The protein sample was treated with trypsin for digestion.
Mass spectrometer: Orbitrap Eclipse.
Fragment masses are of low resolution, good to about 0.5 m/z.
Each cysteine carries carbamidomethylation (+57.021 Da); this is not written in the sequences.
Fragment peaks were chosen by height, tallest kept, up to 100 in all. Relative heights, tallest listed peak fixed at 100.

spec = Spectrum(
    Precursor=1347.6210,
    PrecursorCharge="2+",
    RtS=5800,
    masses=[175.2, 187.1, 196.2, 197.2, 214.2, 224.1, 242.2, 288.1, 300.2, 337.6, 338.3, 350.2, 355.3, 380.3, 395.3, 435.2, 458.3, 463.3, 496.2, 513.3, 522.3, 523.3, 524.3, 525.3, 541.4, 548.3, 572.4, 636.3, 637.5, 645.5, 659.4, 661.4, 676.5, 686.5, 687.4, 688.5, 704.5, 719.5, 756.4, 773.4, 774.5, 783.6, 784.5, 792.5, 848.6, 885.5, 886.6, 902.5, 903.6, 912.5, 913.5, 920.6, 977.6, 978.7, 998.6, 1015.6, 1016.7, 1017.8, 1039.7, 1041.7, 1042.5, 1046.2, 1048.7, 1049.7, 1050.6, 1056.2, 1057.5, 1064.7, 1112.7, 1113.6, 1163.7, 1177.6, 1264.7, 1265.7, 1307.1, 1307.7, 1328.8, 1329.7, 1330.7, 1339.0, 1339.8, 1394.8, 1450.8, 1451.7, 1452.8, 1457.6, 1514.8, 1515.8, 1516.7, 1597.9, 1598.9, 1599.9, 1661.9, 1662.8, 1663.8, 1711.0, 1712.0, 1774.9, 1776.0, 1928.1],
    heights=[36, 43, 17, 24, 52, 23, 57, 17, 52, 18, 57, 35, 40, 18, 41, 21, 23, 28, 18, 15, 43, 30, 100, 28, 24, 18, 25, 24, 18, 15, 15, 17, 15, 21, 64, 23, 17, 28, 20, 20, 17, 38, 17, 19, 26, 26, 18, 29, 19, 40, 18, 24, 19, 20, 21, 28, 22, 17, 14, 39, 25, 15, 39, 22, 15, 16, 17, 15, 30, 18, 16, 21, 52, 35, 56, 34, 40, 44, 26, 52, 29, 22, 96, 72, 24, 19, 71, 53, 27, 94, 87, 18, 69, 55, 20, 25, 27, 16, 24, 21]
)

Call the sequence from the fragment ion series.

The precursor ion (m/z 1347.6210, charge 2+) has a neutral mass of 2693.227 Da.

y ladder (C-terminus first), start = water + proton (19.018):
y1 175.2: +156.2 = R
y2 288.1: +112.9 = L/I
y3 435.2: +147.1 = perhaps F, or M(+15.99)
y4 522.3: +87.1 = S
y5 636.3: +114.0 = N
y6 783.6: +147.3 = F
y7 912.5: +128.9 = E
y8 1041.7: +129.2 = E
y9 1112.7: +71.0 = A
y11 1328.8: +216.1 = possibly D + T, or E + S (order not shown)
y12 1457.6: +128.8 = E
y13 1514.8: +57.2 = G
y14 1661.9: +147.1 = F
y15 1774.9: +113.0 = L/I
Remainder from the last y ion to MH+: 919.3 = unidentified residues

b series, read from the N-terminus, starting from a proton (1.007):
b2 242.2: +241.2 = possibly K/Q + L/I (order not shown)
b3 355.3: +113.1 = L/I
b(n) 541.4: +186.1 = possibly W, or A + D, or E + G, or S + V (order not shown)
b(n) 704.5: +163.1 = Y
b(n) 920.6: +216.1 = possibly D + T, or E + S (order not shown)

Reading, N- to C-terminus: [gap 241.2]L[gap 186.1]Y[gap 216.1]LFGE[gap 216.1]AEEFNS[gap 147.1]LR (unresolved stretches are given as masses). L = Leu or Ile.

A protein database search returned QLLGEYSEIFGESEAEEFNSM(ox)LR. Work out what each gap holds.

- QL: calculated 241.143, observed 241.2
- GE: calculated 186.064, observed 186.1
- SE: calculated 216.075, observed 216.1
- SE: calculated 216.075, observed 216.1
- M(ox): calculated 147.035, observed 147.1
Total: 2693.217 Da calculated, 2693.227 Da from the precursor.

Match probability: 99%
Matched peaks: y1 = 175.2, y2 = 288.1, y3 = 435.2, y4 = 522.3, y5 = 636.3, y6 = 783.6, y7 = 912.5, y8 = 1041.7, y9 = 1112.7, y11 = 1328.8, y12 = 1457.6, y13 = 1514.8, y14 = 1661.9, y15 = 1774.9, b2 = 242.2, b3 = 355.3, b5 = 541.4, b6 = 704.5, b8 = 920.6, b2-H2O = 224.1, b3-NH3 = 338.3, b4-NH3 = 395.3, b5-NH3 = 524.3, b6-H2O = 686.5, b6-NH3 = 687.4, b7-H2O = 773.4, b8-H2O = 902.5, b9-H2O = 1015.6, b10-NH3 = 1163.7, a2 = 214.2, a5 = 513.3, a6 = 676.5, p-H2O++ = 1339.0, b5-NH3 M+1 = 525.3, b6-NH3 M+1 = 688.5, y6 M+1 = 784.5, y7 M+1 = 913.5, b9-H2O M+1 = 1016.7, y8 M+1 = 1042.5, y9 M+1 = 1113.6, y13 M+1 = 1515.8, y14 M+1 = 1662.8